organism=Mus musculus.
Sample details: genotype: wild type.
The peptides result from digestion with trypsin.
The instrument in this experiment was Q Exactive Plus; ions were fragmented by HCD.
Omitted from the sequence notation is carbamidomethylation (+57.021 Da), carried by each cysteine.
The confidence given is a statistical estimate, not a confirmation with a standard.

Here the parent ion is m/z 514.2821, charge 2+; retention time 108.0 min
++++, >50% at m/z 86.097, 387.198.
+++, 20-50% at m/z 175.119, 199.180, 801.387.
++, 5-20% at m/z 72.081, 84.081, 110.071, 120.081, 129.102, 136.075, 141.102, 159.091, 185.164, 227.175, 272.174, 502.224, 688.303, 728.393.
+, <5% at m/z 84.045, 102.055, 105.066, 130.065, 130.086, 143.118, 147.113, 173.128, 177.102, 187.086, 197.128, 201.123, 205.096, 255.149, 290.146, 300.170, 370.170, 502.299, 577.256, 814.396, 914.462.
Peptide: LILWDPDR (99%)
Formula: C48H74N12O13
Calculated monoisotopic mass: 1026.5498 Da
Precursor mass error: -0.2 ppm
Intensity explained: 72%
From protein: MAGUK p55 subfamily member 2 (Mpp2, Q9WV34)
Protein's organism: Mus musculus
Measured neutral mass: 1026.550 Da
Annotation:
175.119: y1
290.146: y2
387.198: y3
502.224: y4
688.303: y5
801.387: y6
914.462: y7
227.175: b2
370.170: y3-NH3
199.180: a2
272.174: internal-LW-CO
300.170: internal-LW
86.097: imm(L/I)
159.091: imm(W)